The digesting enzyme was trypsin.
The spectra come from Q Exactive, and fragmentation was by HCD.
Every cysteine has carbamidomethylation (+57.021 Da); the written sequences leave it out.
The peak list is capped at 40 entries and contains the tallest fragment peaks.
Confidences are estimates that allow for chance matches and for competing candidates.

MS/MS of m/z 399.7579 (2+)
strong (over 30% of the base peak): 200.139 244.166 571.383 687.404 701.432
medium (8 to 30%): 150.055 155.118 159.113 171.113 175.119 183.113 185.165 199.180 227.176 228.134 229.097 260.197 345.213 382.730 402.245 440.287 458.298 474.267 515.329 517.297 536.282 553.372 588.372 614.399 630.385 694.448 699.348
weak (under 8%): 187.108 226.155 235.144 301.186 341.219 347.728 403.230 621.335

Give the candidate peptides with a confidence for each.
NLLLTPK (secure, 99%)

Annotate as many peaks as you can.
200.139 -> a2+, 244.166 -> y2+, 571.383 -> y5+, 345.213 -> y3+, 458.298 -> y4+, 440.287 -> y4-H2O+, 228.134 -> b2+, 553.372 -> y5-H2O+, 199.180 -> internal-LL-CO, 227.176 -> internal-LL, 226.155 -> y2-H2O+, 341.219 -> b3+
Probable co-eluting peptide: VSVINIR, charge 2, m/z 400.75; its peaks: 175.119 -> y1+, 187.108 -> b2+, 402.245 -> y3+, 515.329 -> y4+, 614.399 -> y5+, 701.432 -> y6+